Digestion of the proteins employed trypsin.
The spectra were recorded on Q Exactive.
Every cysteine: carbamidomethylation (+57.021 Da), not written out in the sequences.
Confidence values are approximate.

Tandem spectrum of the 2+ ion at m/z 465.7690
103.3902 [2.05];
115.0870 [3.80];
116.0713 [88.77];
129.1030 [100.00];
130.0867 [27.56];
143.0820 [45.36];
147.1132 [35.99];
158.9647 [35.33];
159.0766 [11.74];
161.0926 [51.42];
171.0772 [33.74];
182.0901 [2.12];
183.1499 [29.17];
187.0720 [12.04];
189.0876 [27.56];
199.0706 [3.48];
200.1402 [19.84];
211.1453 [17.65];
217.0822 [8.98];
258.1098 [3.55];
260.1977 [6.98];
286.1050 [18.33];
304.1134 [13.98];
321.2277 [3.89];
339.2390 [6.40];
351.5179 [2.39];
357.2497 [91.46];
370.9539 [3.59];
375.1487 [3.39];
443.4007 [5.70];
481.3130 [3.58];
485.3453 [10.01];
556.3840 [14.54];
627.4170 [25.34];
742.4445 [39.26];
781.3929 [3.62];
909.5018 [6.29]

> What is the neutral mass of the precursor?
929.523 Da, obtained as 2 × (m/z − 1.00728).

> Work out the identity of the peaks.
internal AA-CO at 115.0870; y1-H2O+ at 129.1030; y1-NH3+ at 130.0867; internal AA at 143.0820; y1+ at 147.1132; internal DA-CO at 159.0766; a2+ at 161.0926; b2-H2O+ at 171.0772; internal PI-CO at 183.1499; internal DA at 187.0720; b2+ at 189.0876; internal TD-H2O at 199.0706; internal AK at 200.1402; internal PI at 211.1453; internal TD at 217.0822; internal DAA at 258.1098; y2+ at 260.1977; b3-H2O+ at 286.1050; b3+ at 304.1134; y3-H2O+ at 339.2390; y3+ at 357.2497; b4+ at 375.1487; y4+ at 485.3453; y5+ at 556.3840; y6+ at 627.4170; y7+ at 742.4445

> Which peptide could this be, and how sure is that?
STDAAKPIK
Estimated confidence: confident

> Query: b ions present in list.
b2, b3 and b4.